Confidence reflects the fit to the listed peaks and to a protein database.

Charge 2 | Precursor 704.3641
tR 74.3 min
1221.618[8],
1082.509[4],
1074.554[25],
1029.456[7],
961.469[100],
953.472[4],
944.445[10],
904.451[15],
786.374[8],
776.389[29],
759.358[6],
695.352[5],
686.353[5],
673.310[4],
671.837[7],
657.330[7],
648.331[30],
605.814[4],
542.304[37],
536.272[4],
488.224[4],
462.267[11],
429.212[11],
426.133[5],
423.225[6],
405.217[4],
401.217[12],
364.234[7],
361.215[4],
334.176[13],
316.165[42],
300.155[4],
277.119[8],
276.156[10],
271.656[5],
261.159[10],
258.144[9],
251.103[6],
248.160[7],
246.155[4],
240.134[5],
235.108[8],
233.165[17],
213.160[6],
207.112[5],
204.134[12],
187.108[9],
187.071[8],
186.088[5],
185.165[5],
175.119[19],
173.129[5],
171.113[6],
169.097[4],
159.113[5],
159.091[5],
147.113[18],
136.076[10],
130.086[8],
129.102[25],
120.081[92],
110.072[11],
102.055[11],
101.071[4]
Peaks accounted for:
Imm-Q	101.07
Imm-E	102.06
Imm-F	120.08
a2	159.11
b2-H2O	169.10
internal LG	171.11
y1	175.12
internal GQ	186.09
internal GE	187.07
b2	187.11
internal SF-CO	207.11
internal FL-CO	233.17
internal SF	235.11
internal FL	261.16
b3-H2O	316.17
b3	334.18
y3	361.22
y4	462.27
y6	648.33
precursor-H2O^2	695.35
y7-NH3	759.36
y7	776.39
y8	904.45
y9-NH3	944.45
y9	961.47
y10	1074.55
y11	1221.62
Proposed sequence: VSFLGQQGETSVR
Match probability: 0.99
PTMs: none; Formula: C60H98N18O21; Monoisotopic mass: 1406.7154 Da; Precursor mass error: -1.2 ppm; Cleavages seen: 9 of 12; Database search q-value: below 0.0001; Neutral mass: 1406.714 Da

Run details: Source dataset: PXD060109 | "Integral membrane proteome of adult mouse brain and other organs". Organism: Mus musculus. Conditions of this sample: genotype: wild type; material: bladder; extract: integral membrane fraction (carbonate-extracted); time: adult. The protease here was trypsin.